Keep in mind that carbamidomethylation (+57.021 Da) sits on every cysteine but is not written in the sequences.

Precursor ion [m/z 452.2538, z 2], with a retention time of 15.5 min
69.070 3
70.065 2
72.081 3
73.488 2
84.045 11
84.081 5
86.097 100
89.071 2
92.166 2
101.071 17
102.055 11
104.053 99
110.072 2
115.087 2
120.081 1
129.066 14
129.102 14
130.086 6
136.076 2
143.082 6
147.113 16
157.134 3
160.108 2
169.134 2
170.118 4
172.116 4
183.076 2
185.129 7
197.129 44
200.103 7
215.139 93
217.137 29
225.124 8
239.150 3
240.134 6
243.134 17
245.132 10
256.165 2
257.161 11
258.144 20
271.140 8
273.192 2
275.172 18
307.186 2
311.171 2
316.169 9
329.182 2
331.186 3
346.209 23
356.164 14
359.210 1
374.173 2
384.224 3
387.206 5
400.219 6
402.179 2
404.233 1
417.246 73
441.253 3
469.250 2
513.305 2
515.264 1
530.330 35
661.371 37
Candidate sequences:
* EIMIAAQK (confidence 99%)
Mods: none
Theoretical neutral mass: 902.4895 Da
Cleavages seen: 6 of 7
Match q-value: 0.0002
Stretches of unproven order: E1-I2
Fragment ions:
84.045	imm. E-H2O
84.081	imm. K-NH3
86.097	imm. L/I
101.071	imm. Q
102.055	a1
104.053	imm. M
115.087	internal-AA-CO
129.102	y1-H2O
130.086	y1-NH3
143.082	internal-AA
147.113	y1
157.134	internal-IA-CO
185.129	internal-IA
200.103	internal-AQ
215.139	a2
217.137	internal-IM-CO
225.124	b2-H2O
243.134	b2
245.132	internal-IM
256.165	internal-IAA
257.161	y2-H2O
258.144	y2-NH3
271.140	internal-AAQ
275.172	y2
316.169	internal-MIA
329.182	y3-NH3
331.186	y6(2+)
346.209	y3
356.164	b3-H2O
374.173	b3
384.224	internal-IAAQ
387.206	internal-MIAA
400.219	y4-NH3
417.246	y4
469.250	b4-H2O
513.305	y5-NH3
530.330	y5
661.371	y6

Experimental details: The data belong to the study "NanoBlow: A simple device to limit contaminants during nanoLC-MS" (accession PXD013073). The sample was taken from Mus musculus. The sample: material: brain tryptic digest; dose: 500 ng peptide injected. Enzyme used for proteolysis: trypsin. Spectra were acquired by HCD fragmentation; the instrument was Q Exactive.